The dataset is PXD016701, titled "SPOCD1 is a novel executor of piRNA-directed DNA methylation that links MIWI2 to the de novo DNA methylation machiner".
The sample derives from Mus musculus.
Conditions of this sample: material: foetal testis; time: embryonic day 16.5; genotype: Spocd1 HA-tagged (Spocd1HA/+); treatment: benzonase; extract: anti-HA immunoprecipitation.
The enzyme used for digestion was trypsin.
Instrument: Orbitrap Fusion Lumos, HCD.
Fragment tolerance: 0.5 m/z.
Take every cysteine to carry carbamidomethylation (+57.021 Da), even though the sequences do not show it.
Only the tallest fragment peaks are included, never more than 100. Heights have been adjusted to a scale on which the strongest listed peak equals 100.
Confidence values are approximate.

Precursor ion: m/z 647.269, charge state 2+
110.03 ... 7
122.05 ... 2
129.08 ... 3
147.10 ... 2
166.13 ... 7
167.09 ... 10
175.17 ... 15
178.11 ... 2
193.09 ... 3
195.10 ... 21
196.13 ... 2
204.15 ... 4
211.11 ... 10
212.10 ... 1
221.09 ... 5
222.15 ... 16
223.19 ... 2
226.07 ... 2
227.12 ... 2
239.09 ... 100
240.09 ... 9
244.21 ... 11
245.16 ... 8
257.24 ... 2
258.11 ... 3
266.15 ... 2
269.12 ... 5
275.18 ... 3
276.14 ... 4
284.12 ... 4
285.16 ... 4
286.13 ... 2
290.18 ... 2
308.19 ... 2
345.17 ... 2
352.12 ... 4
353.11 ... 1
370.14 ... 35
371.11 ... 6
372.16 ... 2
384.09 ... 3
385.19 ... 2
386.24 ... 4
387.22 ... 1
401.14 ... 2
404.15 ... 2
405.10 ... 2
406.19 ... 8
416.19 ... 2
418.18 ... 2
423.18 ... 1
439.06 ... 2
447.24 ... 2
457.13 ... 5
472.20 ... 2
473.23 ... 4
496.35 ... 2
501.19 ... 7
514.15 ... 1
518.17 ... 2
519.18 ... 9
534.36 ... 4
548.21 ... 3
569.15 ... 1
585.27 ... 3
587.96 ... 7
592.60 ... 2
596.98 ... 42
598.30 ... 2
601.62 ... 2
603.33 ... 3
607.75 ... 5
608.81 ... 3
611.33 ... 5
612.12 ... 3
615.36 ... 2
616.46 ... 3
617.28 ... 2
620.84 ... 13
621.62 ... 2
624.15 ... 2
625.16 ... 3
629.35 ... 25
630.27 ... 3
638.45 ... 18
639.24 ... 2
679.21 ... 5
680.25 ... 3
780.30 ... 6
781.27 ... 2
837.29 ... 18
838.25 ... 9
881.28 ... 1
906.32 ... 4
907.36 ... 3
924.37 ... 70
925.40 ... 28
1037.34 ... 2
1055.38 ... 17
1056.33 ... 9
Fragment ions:
mz,ion
175.17,y1+
519.18,y4+
679.21,y5+
780.30,y6+
837.29,y7+
924.37,y8+
1055.38,y9+
596.98,y10++
239.09,b2+
370.14,b3+
457.13,b4+
401.14,y3-NH3+
501.19,y4-H2O+
906.32,y8-H2O+
221.09,b2-H2O+
352.12,b3-H2O+
211.11,a2+
638.45,p-H2O++
110.03,imm. H
371.11,b3+ isotope
680.25,y5+ isotope
781.27,y6+ isotope
838.25,y7+ isotope
925.40,y8+ isotope
1056.33,y9+ isotope
Candidate sequences:
1. THMSGTCTQDR [secure, 99%]
Mods: only the fixed ones
Elemental formula: C48H80N18O20S2
Taxon: Mus musculus
Measured neutral mass: 1292.523 Da